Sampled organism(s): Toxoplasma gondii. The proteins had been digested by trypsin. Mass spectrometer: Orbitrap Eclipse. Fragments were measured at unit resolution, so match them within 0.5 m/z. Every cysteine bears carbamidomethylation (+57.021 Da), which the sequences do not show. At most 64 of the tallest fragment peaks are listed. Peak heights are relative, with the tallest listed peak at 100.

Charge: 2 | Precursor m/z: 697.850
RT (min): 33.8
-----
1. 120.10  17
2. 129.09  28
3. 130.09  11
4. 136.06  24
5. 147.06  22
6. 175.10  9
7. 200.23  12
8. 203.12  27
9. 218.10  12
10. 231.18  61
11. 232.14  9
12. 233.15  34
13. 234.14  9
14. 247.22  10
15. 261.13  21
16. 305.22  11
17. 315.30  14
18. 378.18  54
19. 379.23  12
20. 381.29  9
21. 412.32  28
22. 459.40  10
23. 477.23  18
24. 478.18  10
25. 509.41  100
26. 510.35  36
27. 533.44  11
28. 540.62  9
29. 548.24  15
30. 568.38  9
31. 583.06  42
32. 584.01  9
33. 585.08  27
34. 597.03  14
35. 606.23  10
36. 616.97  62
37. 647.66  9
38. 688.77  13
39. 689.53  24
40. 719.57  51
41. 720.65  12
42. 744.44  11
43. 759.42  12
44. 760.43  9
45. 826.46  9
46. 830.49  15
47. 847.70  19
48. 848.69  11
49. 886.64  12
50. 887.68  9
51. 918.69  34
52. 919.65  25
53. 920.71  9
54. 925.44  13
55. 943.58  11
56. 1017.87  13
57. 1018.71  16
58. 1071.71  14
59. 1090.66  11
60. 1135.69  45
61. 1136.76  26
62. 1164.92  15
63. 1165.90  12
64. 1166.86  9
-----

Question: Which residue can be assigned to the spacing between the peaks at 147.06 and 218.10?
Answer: Gap: 71.04 | Match: alanine (A) | Residue mass: 71.04

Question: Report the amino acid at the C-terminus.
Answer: Lysine (K).

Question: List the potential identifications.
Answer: SDRVEGDALFSAK [99%]

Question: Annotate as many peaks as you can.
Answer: 147.06 is y(1) | 218.10 is y(2) | 305.22 is y(3) | 597.03 is y(11)(2+) | 203.12 is b(2) | 759.42 is b(7) | 830.49 is b(8) | 943.58 is b(9) | 1090.66 is b(10) | 129.09 is y(1)-H2O | 200.23 is y(2)-H2O | 548.24 is y(5)-NH3 | 925.44 is b(9)-H2O | 175.10 is a(2) | 688.77 is precursor-H2O(2+) | 120.10 is imm. F

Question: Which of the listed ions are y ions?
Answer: y1, y2, y3 and y11.

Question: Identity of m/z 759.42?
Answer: The identity of the m/z 759.42 peak is b(7): the first 7 residues (SDRVEGD), charge 1+.